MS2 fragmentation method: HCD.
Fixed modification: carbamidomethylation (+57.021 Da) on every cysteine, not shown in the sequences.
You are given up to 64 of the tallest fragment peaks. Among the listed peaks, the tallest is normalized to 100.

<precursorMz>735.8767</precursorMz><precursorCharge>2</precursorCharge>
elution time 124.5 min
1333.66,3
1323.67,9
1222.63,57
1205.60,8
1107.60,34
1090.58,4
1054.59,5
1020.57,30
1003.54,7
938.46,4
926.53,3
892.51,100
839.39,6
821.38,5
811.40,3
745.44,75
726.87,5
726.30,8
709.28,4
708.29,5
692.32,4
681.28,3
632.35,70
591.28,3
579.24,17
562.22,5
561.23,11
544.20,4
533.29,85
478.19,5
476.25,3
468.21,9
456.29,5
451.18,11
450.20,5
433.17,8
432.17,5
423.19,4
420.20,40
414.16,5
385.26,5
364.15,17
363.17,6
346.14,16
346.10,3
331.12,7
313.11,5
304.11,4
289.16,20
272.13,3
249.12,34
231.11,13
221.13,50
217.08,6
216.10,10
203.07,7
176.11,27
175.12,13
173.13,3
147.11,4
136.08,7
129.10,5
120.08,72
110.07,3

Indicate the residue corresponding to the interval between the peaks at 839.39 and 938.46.
The distance between the peaks is 99.07, which fits the residue mass of valine (V), 99.07.

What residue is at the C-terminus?
Arginine (R).

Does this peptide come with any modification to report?
Negative.

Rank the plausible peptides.
* FTDSQFLVLMNR	99%

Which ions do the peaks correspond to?
120.08 is Imm-F, 175.12 is y1, 203.07 is internal-DS, 216.10 is internal-SQ, 217.08 is internal-TD, 221.13 is a2, 231.11 is b2-H2O, 249.12 is b2, 272.13 is y2-NH3, 289.16 is y2, 304.11 is internal-TDS, 313.11 is internal-DSQ-H2O, 331.12 is internal-DSQ, 346.14 is b3-H2O, 363.17 is internal-SQF, 364.15 is b3, 420.20 is y3, 423.19 is a4, 432.17 is internal-TDSQ, 433.17 is b4-H2O, 451.18 is b4, 476.25 is internal-SQFL, 478.19 is internal-DSQF, 533.29 is y4, 561.23 is b5-H2O, 562.22 is b5-NH3, 579.24 is b5, 632.35 is y5, 708.29 is b6-H2O, 709.28 is b6-NH3, 726.30 is b6, 726.87 is precursor-H2O²⁺, 745.44 is y6, 811.40 is a7, 821.38 is b7-H2O, 839.39 is b7, 892.51 is y7, 938.46 is b8, 1003.54 is y8-NH3, 1020.57 is y8, 1090.58 is y9-NH3, 1107.60 is y9, 1205.60 is y10-NH3, 1222.63 is y10, 1323.67 is y11

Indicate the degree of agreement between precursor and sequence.
The expected m/z is 735.8741, making the error +3.5 ppm.

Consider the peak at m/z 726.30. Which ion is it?
The ion at m/z 726.30 is b6, corresponding to the first 6 residues (FTDSQF), charge 1+.

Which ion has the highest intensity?
At m/z 892.51 the ion is y7, which denotes the last 7 residues (FLVLMNR), charge 1+.

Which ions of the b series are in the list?
b2, b3, b4, b5, b6, b7 and b8.